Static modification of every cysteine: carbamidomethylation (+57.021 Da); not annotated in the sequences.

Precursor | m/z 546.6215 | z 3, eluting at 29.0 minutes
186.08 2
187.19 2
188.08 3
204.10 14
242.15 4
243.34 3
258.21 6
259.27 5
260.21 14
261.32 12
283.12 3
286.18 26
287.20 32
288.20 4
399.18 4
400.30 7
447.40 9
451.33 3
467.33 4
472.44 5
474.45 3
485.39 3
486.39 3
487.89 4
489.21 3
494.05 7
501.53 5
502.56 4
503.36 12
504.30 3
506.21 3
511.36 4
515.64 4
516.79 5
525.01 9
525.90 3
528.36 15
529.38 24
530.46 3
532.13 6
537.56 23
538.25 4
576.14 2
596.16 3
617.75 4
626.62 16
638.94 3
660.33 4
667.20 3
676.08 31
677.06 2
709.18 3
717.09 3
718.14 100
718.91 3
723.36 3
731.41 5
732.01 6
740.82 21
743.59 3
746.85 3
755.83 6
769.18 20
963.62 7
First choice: TGEVTRVGYKVEDGK 99%
Calculated mass: 1636.8420 Da | Mass error: +0.4 ppm | Explained intensity: 49% | Organism: Bacillus subtilis | Order taken from the database: T5-Y9, K10-E12, G14-K15
Peak assignments: 204.10 [y2]; 626.62 [y11^2+]; 676.08 [y12^2+]; 740.82 [y13^2+]; 769.18 [y14^2+]; 963.62 [b9]; 660.33 [b12^2+]; 718.14 [b13^2+]; 529.38 [y5-18]; 537.56 [b10-18^2+]; 260.21 [a3]; 530.46 [y5-18 isotope]

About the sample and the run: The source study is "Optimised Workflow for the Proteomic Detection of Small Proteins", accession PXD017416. The sample material stems from Bacillus subtilis subsp. subtilis str. 168. Sample details: strain: 168 trp+; material: cells; extract: Lys-C digest; method: LTQ Orbitrap Elite, CID. MS2 fragmentation method: CID. Fragments were measured at unit resolution, so match them within 0.5 m/z.